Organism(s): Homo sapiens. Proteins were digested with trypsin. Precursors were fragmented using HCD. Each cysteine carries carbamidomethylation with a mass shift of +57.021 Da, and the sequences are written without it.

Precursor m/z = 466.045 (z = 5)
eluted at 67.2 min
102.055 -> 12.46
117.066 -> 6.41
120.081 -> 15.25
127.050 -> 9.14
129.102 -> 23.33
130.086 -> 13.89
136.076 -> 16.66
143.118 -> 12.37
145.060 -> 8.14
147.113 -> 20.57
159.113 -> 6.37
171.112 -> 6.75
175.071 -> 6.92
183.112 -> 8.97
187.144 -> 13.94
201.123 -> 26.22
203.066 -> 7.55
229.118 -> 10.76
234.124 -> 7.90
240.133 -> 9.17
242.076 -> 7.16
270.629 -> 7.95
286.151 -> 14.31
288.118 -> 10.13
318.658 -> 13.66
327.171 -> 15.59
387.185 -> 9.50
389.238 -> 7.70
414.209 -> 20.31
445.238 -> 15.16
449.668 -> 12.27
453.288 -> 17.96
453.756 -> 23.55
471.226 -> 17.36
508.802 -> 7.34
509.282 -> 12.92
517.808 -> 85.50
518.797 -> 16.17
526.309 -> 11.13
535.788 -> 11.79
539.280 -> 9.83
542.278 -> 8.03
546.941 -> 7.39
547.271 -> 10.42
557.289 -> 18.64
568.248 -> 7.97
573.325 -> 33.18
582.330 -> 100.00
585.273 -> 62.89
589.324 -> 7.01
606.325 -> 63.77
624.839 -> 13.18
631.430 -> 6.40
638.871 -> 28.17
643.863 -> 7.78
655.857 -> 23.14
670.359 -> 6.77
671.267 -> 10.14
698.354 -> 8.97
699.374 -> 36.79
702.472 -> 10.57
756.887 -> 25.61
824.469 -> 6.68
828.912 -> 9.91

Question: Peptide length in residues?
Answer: The peptide has 22 residues.

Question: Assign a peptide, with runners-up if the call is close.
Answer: VTADIGLGSDSVCARPSSHRIK (99%)

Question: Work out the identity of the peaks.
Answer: y_10++ (606.33), y_12++ (699.37), b_2+ (201.12), y_13++ (756.89), y_1-H2O+ (129.10), y_11++ (655.86), y_1+ (147.11), b_6+ (557.29), y_1-NH3+ (130.09), y_9++ (526.31), int TAD (288.12), y_15++ (828.91), b_6-H2O+ (539.28), b_4+ (387.19), b_2-H2O+ (183.11), y_7+ (824.47)

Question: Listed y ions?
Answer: y1, y7, y9, y10, y11, y12, y13 and y15.

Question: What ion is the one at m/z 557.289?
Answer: At m/z 557.289: b_6+, corresponding to the first 6 residues (VTADIG), charge 1+.

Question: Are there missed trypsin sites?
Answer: The enzyme failed to cut after R20, giving a count of 1.

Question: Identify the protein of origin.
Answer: Rho guanine nucleotide exchange factor 7 (ARHGEF7, Q14155), residues 131 to 152.